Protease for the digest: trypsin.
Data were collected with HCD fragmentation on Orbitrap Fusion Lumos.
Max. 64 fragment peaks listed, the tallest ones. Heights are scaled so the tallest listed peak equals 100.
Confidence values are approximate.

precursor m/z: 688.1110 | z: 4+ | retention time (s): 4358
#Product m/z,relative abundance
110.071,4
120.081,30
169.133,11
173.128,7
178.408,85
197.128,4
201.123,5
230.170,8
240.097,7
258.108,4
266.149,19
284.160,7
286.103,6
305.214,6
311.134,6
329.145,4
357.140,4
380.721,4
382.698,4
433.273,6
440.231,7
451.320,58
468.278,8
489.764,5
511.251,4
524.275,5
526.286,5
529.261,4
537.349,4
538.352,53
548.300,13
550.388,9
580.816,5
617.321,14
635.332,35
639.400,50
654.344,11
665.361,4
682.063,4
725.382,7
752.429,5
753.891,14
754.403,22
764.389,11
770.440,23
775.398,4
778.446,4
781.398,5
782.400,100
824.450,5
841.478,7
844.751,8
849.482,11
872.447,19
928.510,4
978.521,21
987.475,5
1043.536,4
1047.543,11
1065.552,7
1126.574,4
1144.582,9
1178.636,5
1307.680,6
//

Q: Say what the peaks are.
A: 451.320 y1 +K[TMTpro], 538.352 y2 +S, 639.400 y3 +T, 770.440 y4 +M, 841.478 y5 +A, 928.510 y6 +S, 1043.536 y7 +D, 1144.582 y8 +T, 433.273 b1 +[TMTpro]-Q, 548.300 b2 +D, 635.332 b3 +S, 782.400 b4 +F, 978.521 b6 +PV, 1065.552 b7 +S, 1178.636 b8 +L, 1307.680 b9 +E, 752.429 y4-H2O, 824.450 y5-NH3, 1126.574 y8-H2O, 617.321 b3-H2O, 764.389 b4-H2O, 1047.543 b7-H2O, 754.403 a4, 169.133 internal PV-CO, 173.128 internal SL-CO, 197.128 internal PV, 201.123 internal SL, 240.097 internal EQ-H2O, 258.108 internal EQ, 266.149 internal PVS-H2O, 284.160 internal PVS, 311.134 internal EQA-H2O, 329.145 internal EQA, 526.286 internal PVSLE, 654.344 internal PVSLEQ, 120.081 imm F, 305.214 tag ion

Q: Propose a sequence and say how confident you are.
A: [TMTpro]-QDSFPVSLEQAVTDSAMTSK[TMTpro] (prob. 99%)